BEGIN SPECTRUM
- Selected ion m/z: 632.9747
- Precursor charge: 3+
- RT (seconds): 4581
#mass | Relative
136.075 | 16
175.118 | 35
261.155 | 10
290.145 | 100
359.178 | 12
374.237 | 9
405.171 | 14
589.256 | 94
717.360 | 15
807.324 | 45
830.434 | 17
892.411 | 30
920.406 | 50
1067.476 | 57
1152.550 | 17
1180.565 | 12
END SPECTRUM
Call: YRDEENIFIKPSN[+0.9840]DR
ID confidence: confident
Runners-up: n/a
Modifications: deamidation on N13 | Formula: C82H125N23O29 | Cleavages seen: 8 of 14 | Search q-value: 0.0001 | Observed mass: 1895.902 Da
Ions assigned:
290.145 y2
589.256 y5
1067.476 b8
920.406 b7
807.324 b6
175.118 y1
892.411 a7
830.434 y7
136.075 Y immonium
405.171 y3
1180.565 b9
359.178 y6(2+)

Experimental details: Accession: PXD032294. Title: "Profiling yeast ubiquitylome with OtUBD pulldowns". In terms of species, the sample is from Saccharomyces cerevisiae. The sample: material: whole cell lysate, affinity pulldown eluate; medium: YPD; time: mid-exponential phase. Proteins were digested with trypsin. Run on Q Exactive.